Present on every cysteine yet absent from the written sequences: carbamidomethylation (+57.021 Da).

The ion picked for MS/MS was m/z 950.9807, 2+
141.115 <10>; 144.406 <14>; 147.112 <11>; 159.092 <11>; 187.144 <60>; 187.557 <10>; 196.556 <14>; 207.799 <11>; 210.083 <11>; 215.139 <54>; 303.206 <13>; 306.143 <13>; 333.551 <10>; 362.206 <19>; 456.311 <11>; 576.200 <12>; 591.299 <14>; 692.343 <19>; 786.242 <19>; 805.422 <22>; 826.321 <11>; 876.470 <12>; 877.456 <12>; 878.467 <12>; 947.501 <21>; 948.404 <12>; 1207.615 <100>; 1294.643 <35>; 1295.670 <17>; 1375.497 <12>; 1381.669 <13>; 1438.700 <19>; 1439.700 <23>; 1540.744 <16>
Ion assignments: 147.112 = y1 | 591.299 = y5 | 692.343 = y6 | 805.422 = y7 | 876.470 = y8 | 947.501 = y9 | 1207.615 = y11 | 1294.643 = y12 | 1381.669 = y13 | 1438.700 = y14 | 215.139 = b2 | 362.206 = b3 | 187.144 = a2 | 306.143 = internal FTG | 1439.700 = y14 iso1
Peptide: TLFTGSSPYAALTDEVTK
How sure: 0.99
Alternative assignments: none in contention
Mods: none | Elemental formula: C85H133N19O30 | Monoisotopic mass: 1899.9466 Da | Precursor mass error: +0.1 ppm | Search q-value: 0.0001 | Protein: Transmembrane protein 38B (TMEM38B, A0A671VDZ8) | Species: Sparus aurata | Measured neutral mass: 1899.947 Da | Residues the ladder does not order: T1-L2, P8-Y9, D14-T17

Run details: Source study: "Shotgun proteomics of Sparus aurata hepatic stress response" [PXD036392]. Derived from Sparus aurata. Experimental condition: material: liver; trial: overcrowding; time: 54 days. The digesting enzyme was trypsin. Measured on Q Exactive.